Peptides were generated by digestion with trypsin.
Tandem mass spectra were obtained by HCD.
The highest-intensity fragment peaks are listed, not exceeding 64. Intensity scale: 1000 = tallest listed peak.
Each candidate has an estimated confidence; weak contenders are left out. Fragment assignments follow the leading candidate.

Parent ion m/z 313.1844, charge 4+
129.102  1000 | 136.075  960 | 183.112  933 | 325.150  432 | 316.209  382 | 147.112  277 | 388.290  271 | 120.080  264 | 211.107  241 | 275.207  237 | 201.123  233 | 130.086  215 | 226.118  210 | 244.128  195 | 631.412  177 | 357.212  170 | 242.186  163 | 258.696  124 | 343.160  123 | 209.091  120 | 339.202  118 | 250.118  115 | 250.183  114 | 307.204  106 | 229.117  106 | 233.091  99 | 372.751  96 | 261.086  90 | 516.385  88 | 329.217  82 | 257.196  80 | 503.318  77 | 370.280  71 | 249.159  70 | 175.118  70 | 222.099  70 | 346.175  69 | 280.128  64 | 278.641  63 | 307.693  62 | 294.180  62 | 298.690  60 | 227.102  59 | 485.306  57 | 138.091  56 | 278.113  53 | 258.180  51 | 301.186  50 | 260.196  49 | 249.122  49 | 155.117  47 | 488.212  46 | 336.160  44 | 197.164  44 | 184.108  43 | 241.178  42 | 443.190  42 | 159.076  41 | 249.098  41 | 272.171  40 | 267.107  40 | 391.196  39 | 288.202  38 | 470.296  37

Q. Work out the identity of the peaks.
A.
m/z 147.112: y1 +K
m/z 275.207: y2 +K
m/z 388.290: y3 +I
m/z 516.385: y4 +K
m/z 258.696: y4^2
m/z 631.412: y5 +D
m/z 316.209: y5^2
m/z 372.751: y6^2 +I
m/z 229.117: b2 +EV
m/z 343.160: b3 +N
m/z 129.102: y1-H2O
m/z 130.086: y1-NH3
m/z 257.196: y2-H2O
m/z 258.180: y2-NH3
m/z 370.280: y3-H2O
m/z 250.183: y4-NH3^2
m/z 307.204: y5-H2O^2
m/z 307.693: y5-NH3^2
m/z 211.107: b2-H2O
m/z 325.150: b3-H2O
m/z 488.212: b4-H2O
m/z 201.123: a2
m/z 242.186: internal-KI
m/z 244.128: internal-DK
m/z 250.118: internal-NY-CO
m/z 278.113: internal-NY
m/z 357.212: internal-IDK
m/z 391.196: internal-NYI
m/z 470.296: internal-IDKI
m/z 485.306: internal-DKIK
m/z 136.075: imm Y

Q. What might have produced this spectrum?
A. EVNYIDKIKK [0.99]

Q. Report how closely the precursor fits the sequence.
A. Error +0.6 ppm vs. calculated m/z 313.1842.

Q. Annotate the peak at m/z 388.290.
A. The ion y3 gives the peak at m/z 388.290; it corresponds to the last 3 residues (IKK), charge 1+.